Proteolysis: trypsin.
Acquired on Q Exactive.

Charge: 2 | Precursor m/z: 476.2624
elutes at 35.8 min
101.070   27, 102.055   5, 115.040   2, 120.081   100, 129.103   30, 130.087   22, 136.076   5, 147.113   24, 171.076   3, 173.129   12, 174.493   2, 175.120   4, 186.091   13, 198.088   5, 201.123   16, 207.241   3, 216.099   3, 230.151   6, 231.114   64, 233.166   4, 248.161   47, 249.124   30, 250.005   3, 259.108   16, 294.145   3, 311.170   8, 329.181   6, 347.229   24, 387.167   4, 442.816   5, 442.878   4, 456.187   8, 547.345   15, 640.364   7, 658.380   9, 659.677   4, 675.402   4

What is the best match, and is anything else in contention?
  EFQSIVTK 0.98

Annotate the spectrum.
- Q immonium, 101.070
- a(1), 102.055
- F immonium, 120.081
- y(1)-H2O, 129.103
- y(1)-NH3, 130.087
- y(1), 147.113
- internal SI-CO, 173.129
- internal QS-H2O, 198.088
- internal SI, 201.123
- internal QS, 216.099
- y(2)-H2O, 230.151
- y(2), 248.161
- a(2), 249.124
- b(2)-H2O, 259.108
- internal QSI-H2O, 311.170
- internal QSI, 329.181
- y(3), 347.229
- b(3)-H2O, 387.167
- y(5), 547.345
- y(6)-NH3, 658.380
- y(6), 675.402